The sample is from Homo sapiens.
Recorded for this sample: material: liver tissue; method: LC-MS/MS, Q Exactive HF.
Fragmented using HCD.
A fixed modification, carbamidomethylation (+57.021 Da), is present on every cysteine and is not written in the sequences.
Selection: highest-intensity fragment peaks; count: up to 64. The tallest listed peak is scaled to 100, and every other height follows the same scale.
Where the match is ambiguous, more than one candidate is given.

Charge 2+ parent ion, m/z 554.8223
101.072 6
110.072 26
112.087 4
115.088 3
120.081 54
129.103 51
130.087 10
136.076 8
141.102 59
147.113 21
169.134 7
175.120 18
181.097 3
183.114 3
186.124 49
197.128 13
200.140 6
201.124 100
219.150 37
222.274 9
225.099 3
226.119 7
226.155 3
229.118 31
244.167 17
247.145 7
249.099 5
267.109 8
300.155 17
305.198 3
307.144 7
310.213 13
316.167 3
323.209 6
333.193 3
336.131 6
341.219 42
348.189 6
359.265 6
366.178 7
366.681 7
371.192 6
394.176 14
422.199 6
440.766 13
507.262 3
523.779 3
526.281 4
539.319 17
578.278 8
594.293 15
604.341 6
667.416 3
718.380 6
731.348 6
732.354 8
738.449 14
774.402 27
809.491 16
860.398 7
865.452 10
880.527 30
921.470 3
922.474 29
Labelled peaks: 147.113 -> y1; 244.167 -> y2; 341.219 -> y3; 539.319 -> y5; 667.416 -> y6; 738.449 -> y7; 809.491 -> y8; 880.527 -> y9; 440.766 -> y9^2+; 229.118 -> b2; 300.155 -> b3; 371.192 -> b4; 129.103 -> y1-H2O; 130.087 -> y1-NH3; 226.155 -> y2-H2O; 323.209 -> y3-H2O; 201.124 -> a2
Peptide: N[Deamidated]IAAAKPTPPK
Match confidence: secure, 99%
Modified residues: deamidation on N1
Monoisotopic mass: 1107.6288 Da
Share of listed intensity explained: 42%
Protein: Protein SON (SON, P18583)
Protein positions: 2156-2166
Observed mass: 1107.630 Da